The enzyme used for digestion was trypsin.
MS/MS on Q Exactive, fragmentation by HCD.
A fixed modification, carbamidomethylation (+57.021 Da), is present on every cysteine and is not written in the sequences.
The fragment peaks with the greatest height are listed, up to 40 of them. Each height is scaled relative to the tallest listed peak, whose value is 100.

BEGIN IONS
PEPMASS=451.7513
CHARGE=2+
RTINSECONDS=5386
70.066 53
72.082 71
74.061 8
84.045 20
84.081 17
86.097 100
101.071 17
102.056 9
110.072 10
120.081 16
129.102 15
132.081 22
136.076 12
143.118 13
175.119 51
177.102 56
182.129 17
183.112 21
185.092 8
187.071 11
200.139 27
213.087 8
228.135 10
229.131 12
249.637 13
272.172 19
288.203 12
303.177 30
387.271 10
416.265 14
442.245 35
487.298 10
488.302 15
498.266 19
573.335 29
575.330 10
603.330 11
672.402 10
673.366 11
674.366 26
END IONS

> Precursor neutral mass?
The expression (m/z − 1.00728) × 2 evaluates to 901.488 Da.

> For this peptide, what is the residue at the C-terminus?
Arginine (R).

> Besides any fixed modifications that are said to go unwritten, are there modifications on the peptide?
No.

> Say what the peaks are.
mz,ion
175.119,y1 +R
288.203,y2 +L
387.271,y3 +V
573.335,y5 +GE
672.402,y6 +V
213.087,b2-H2O
102.056,a1
72.082,imm. V
74.061,imm. T
84.045,imm. E-H2O
86.097,imm. L/I

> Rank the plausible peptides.
* ETVGEVLR - 99%